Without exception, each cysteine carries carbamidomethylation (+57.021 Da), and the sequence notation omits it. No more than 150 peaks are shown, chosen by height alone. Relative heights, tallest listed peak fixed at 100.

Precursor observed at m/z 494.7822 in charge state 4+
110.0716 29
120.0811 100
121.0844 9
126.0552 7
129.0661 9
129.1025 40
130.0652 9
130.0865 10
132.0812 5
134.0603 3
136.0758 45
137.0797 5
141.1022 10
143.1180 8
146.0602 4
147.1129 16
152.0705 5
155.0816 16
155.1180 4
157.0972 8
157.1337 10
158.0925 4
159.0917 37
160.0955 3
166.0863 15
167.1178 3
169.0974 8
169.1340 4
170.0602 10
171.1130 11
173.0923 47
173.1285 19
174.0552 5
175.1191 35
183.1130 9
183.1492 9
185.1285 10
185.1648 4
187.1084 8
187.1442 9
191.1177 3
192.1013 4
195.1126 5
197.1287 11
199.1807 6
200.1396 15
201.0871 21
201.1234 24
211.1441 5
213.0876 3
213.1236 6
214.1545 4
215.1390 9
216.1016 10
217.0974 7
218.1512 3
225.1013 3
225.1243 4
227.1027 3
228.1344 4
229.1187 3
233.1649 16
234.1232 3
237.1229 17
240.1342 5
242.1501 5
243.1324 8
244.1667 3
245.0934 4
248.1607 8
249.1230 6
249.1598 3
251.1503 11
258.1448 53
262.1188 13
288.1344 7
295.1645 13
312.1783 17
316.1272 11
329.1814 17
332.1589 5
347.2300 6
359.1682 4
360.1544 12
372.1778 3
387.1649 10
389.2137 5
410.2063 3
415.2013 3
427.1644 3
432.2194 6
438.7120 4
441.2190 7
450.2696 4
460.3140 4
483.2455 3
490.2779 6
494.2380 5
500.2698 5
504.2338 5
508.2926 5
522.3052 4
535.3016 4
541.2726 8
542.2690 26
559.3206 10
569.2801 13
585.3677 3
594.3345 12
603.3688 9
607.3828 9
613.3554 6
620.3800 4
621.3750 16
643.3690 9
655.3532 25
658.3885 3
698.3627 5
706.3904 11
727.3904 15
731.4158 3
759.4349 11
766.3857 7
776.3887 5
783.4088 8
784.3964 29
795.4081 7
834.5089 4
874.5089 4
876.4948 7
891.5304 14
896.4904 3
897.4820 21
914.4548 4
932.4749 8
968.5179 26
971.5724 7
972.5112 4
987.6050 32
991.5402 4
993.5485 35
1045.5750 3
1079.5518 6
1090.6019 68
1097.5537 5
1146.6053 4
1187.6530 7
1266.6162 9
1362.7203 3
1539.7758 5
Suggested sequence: LHAVSLPAPPPITIHEAGR (confidence 99%)
Modified residues: none
Molecular formula: C90H146N26O24
Theoretical neutral mass: 1975.1003 Da
Error: -0.3 ppm
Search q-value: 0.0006
Protein: Solute carrier family 12 member 9 (LOC118280571, A0A9R0DXR0)
Location: 779-797
Neutral mass: 1975.100 Da
Order not fixed by the main ion series: L1-H2, A3-S5, P7-A8, T13-I14, E16-G18
Fragment assignments:
175.1191,y1+
432.2194,y4+
569.2801,y5+
783.4088,y7+
896.4904,y8+
993.5485,y9+
1090.6019,y10+
1187.6530,y11+
594.3345,y11++
490.2779,y14+++
251.1503,b2+
508.2926,b5+
621.3750,b6+
158.0925,y1-NH3+
766.3857,y7-NH3+
603.3688,b6-H2O+
110.0716,immonium H

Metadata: Organisms in this study: Spodoptera frugiperda and Trichoplusia ni. The sample: strain: Sf21; material: cells; extract: tryptic peptides, high pH reversed-phase prefractionated; method: MaxQuant Andromeda peak list, HCD FTMS. Digestion protease: trypsin. Note that fragments of known charge are reported as if singly charged.